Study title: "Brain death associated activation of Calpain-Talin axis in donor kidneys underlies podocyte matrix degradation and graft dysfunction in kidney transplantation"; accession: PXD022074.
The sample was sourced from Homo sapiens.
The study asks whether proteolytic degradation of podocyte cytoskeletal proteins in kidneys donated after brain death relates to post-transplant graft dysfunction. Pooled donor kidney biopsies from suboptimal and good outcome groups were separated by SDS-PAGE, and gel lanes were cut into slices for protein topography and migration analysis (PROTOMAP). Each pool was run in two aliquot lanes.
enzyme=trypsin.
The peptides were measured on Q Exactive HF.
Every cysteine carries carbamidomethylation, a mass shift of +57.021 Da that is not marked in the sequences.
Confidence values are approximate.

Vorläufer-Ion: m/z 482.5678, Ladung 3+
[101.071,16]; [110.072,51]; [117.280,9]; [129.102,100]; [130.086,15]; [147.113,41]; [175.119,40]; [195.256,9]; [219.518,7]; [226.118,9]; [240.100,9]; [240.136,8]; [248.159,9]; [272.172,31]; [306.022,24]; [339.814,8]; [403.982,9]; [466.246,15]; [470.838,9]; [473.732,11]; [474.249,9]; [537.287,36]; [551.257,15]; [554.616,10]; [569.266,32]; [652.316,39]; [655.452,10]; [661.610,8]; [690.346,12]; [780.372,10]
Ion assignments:
175.119	y1
272.172	y2
466.246	y4
537.287	y5
652.316	y6
780.372	y7
569.266	b6
551.257	b6-H2O
226.118	int PQ
101.071	Imm-Q
110.072	Imm-H
Best candidate: HSSLSGPQDAGHPR
Conf.: 99%
Could also be: nothing close
Modified residues: none | Chemical formula: C59H92N22O21 | Calculated monoisotopic mass: 1444.6807 Da | Mass error: +0.6 ppm | Share of listed intensity explained: 48% | Cleavages seen: 7 of 13 | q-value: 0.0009 | Protein: Laminin subunit gamma-3 (LAMC3, Q9Y6N6) | Residues: 588-601 | Species: Homo sapiens